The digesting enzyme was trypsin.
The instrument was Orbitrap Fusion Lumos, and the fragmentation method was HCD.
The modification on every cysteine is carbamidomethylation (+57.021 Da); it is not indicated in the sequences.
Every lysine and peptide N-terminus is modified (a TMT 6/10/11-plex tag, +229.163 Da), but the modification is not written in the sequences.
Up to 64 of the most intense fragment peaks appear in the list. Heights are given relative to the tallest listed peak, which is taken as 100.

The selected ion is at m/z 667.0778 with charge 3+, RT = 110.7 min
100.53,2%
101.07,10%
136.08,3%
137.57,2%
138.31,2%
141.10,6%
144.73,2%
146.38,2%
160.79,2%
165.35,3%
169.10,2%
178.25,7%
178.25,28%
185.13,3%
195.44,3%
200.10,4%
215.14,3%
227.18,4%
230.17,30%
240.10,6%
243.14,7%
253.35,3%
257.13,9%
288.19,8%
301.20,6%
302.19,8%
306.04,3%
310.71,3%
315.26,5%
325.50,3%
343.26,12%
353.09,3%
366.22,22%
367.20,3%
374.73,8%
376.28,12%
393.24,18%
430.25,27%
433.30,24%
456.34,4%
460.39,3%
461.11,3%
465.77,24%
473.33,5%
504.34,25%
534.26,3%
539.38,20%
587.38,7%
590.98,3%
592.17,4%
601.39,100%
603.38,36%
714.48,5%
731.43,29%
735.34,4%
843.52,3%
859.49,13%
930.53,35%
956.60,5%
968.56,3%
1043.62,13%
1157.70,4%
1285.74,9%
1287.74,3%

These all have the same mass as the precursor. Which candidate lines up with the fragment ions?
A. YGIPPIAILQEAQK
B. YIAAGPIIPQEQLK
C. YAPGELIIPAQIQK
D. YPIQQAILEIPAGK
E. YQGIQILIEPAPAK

D = YPIQQAILEIPAGK. Totals of matched b and y ions: 4 for A, 2 for B, 3 for C, 15 for D and 3 for E.

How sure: near certain, 99%
Peak annotations: Imm-Q = 101.07 | Imm-Y = 136.08 | PA-CO internal = 141.10 | PA internal = 169.10 | AI internal = 185.13 | QA internal = 200.10 | LE-CO internal = 215.14 | IL internal = 227.18 | cleaved tag = 230.17 | LE internal = 243.14 | QQ internal = 257.13 | y4++ = 301.20 | y1+ = 376.28 | b1+ = 393.24 | y2+ = 433.30 | y3+ = 504.34 | y4+ = 601.39 | b3+ = 603.38 | y5+ = 714.48 | b4+ = 731.43 | y6+ = 843.52 | b5+ = 859.49 | b6+ = 930.53 | y7+ = 956.60 | b7+ = 1043.62 | b9+ = 1285.74